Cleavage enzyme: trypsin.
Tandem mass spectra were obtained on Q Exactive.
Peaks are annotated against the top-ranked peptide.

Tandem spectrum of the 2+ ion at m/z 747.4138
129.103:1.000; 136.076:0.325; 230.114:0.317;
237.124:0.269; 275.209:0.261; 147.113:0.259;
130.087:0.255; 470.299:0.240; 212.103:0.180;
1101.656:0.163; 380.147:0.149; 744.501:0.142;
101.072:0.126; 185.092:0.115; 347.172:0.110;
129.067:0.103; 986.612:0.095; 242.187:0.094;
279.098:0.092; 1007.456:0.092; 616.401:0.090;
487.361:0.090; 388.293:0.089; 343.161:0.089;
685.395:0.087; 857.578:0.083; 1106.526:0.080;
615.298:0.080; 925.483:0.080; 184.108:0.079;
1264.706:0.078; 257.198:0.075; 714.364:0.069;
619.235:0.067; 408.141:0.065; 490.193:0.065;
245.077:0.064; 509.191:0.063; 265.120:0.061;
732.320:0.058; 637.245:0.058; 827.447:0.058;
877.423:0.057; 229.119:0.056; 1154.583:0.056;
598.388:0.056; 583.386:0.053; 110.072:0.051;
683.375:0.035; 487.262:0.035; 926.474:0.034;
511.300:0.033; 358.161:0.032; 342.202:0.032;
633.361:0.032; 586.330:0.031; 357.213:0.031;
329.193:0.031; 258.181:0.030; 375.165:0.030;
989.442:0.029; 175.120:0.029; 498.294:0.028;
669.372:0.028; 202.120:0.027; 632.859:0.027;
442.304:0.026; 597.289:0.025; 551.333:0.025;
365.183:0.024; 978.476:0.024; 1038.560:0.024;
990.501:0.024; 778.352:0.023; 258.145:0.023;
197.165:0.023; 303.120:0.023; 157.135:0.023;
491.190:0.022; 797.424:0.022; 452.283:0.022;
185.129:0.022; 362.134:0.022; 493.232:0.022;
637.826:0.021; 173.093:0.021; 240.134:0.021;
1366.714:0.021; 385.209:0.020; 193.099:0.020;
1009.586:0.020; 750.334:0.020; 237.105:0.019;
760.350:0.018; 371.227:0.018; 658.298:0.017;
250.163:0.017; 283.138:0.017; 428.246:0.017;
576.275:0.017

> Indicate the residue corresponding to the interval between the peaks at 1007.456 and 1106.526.
The gap is 99.070, which matches valine (V), residue mass 99.068.

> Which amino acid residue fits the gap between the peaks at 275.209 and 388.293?
With a residue mass of 113.084, leucine or isoleucine (L/I) matches the gap of 113.084.

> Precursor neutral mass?
M = (m/z − 1.00728) × 2 = 1492.813 Da.

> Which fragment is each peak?
y(1) +K	147.113
y(2) +K	275.209
y(3) +I	388.293
y(4) +V	487.361
y(5) +E	616.401
y(6) +K	744.501
y(7) +I	857.578
y(8) +E	986.612
y(9) +D	1101.656
y(9)²⁺	551.333
y(10) +Y	1264.706
y(10)²⁺	632.859
y(11)²⁺ +T	683.375
b(2) +GA	129.067
b(3) +T	230.114
b(6) +YDE	637.245
b(7) +I	750.334
b(9) +KE	1007.456
b(10) +V	1106.526
y(1)-H2O	129.103
y(1)-NH3	130.087
y(2)-H2O	257.198
y(2)-NH3	258.181
y(5)-H2O	598.388
b(3)-H2O	212.103
b(4)-H2O	375.165
b(5)-H2O	490.193
b(6)-H2O	619.235
b(7)-H2O	732.320
b(9)-H2O	989.442
a(2)	101.072
a(3)	202.120
int(AT)	173.093
int(EV)	229.119
int(TY-CO)	237.124
int(KE-H2O)	240.134
int(IK)	242.187
int(DE)	245.077
int(KE)	258.145
int(TY)	265.120
int(YD)	279.098
int(EVI)	342.202
int(KEV)	357.213
int(DEI)	358.161
int(TYD-H2O)	362.134
int(EIK)	371.227
int(TYD)	380.147
int(YDE)	408.141
int(IKEV)	470.299
int(TYDE)	509.191
immonium Y	136.076
y(10)²⁺ iso1	633.361

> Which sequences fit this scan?
GATYDEIKEVIKK, probability 99%